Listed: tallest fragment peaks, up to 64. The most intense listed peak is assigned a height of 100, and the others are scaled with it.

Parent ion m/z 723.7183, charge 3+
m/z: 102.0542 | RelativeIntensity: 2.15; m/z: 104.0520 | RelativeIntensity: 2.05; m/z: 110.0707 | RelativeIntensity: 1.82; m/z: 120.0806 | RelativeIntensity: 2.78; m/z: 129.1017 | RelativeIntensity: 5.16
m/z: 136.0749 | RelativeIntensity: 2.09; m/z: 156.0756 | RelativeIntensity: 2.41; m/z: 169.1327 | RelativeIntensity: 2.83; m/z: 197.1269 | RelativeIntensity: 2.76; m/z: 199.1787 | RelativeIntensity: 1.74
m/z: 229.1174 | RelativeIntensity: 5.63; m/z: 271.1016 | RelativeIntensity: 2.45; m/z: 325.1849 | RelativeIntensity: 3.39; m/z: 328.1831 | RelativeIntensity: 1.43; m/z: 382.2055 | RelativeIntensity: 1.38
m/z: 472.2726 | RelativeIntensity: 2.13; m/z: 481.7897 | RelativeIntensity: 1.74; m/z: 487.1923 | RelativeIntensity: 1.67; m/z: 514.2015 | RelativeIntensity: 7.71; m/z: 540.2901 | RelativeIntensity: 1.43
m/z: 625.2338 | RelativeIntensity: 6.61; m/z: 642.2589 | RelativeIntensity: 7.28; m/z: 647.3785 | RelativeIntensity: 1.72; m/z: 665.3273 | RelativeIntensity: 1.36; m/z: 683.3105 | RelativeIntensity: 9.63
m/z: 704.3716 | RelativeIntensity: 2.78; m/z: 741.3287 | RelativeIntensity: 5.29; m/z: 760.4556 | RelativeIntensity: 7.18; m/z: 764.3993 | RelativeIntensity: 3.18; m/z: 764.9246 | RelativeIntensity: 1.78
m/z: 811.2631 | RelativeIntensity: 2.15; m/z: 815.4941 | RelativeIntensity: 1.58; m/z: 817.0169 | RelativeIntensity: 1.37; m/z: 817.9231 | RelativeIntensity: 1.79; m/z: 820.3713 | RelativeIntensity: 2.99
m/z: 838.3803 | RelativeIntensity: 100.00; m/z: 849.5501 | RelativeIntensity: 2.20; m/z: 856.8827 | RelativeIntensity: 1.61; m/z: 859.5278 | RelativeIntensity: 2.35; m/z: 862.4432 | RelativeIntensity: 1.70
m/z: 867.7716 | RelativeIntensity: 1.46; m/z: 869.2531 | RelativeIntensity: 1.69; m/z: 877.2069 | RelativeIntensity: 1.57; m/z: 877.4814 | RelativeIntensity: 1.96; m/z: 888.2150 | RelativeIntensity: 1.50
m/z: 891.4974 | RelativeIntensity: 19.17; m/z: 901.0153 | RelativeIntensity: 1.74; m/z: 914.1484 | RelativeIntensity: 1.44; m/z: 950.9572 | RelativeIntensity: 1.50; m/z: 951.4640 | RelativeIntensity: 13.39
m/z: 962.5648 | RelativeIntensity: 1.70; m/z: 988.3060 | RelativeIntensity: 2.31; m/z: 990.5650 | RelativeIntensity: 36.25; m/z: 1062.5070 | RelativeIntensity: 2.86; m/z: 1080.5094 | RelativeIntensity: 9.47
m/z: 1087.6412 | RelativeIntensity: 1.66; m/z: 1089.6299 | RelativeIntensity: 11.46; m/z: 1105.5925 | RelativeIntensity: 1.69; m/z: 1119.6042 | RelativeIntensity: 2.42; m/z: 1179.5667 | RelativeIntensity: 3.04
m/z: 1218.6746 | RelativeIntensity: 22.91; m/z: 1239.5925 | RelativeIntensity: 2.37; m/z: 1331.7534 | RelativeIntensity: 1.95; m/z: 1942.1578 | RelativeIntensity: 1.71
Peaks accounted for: 838.3803 (y7), 990.5650 (b8), 1218.6746 (b10), 891.4974 (b7), 951.4640 (y8), 1089.6299 (b9), 683.3105 (internal PVQGWD), 1080.5094 (y9), 514.2015 (y4), 642.2589 (y5), 760.4556 (b6), 625.2338 (y5-17), 229.1174 (internal VE), 741.3287 (y6), 325.1849 (internal PVQ), 1179.5667 (y10), 820.3713 (y7-18), 169.1327 (b3-18^2+), 197.1269 (internal PV), 271.1016 (y2), 156.0756 (y1), 102.0542 (imm(E)), 136.0749 (imm(Y)), 104.0520 (imm(M)), 1331.7534 (b11), 110.0707 (imm(H)), 199.1787 (a2), 647.3785 (b5), 962.5648 (a8), 487.1923 (internal QGWD), 328.1831 (internal VVE), 382.2055 (internal PVQG)
Proposed peptide: LLKEYLMVVEIPVQGWDH (99%)
Modified residues: none
Elemental formula: C102H157N23O27S
Theoretical neutral mass: 2168.1340 Da
Precursor mass error: -0.4 ppm
Intensity explained: 82%
Bonds covered: 12 of 17
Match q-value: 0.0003
Precursor neutral mass: 2168.133 Da

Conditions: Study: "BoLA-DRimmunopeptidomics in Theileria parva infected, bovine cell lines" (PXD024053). The biological material was derived from Bos taurus. Measurement was carried out with no protease digestion.